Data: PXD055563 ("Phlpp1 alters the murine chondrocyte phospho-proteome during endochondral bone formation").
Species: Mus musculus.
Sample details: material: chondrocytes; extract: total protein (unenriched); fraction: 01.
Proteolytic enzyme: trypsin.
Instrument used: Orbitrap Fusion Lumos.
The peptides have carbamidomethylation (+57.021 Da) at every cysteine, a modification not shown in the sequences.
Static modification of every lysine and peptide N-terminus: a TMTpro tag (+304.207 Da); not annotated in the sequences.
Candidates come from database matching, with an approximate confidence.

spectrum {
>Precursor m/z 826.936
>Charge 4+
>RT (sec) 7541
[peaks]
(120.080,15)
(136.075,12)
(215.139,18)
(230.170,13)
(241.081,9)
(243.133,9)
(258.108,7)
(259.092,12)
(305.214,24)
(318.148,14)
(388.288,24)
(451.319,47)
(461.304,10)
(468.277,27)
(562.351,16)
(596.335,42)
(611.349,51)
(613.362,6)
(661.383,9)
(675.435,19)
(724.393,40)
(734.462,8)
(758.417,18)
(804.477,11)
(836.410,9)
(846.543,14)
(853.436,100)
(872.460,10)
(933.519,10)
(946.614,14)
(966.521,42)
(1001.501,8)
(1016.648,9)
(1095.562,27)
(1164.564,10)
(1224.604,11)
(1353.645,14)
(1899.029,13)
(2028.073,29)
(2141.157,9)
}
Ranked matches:
1. YQQELEEEIKELYENFCK	very strong, 99%
Formula: C130[13C]21H233N27[15N]6O46S | Bond coverage: 16 of 17 | From protein: Atlastin-3 (Atl3, Q91YH5)
Ion assignments: 120.080 immonium F, 136.075 immonium Y, 215.139 int EL-CO, 241.081 int EE-H2O, 243.133 int EL, 258.108 int QE, 259.092 int EE, 305.214 whole tag, 451.319 y1, 468.277 b1, 562.351 int KE, 596.335 b2, 611.349 y2, 675.435 int EIK, 724.393 b3, 758.417 y3, 804.477 int EEIK, 836.410 b4-NH3, 853.436 b4, 872.460 y4, 966.521 b5, 1001.501 y5, 1095.562 b6, 1164.564 y6, 1224.604 b7, 1353.645 b8, 1899.029 b10, 2028.073 b11, 2141.157 b12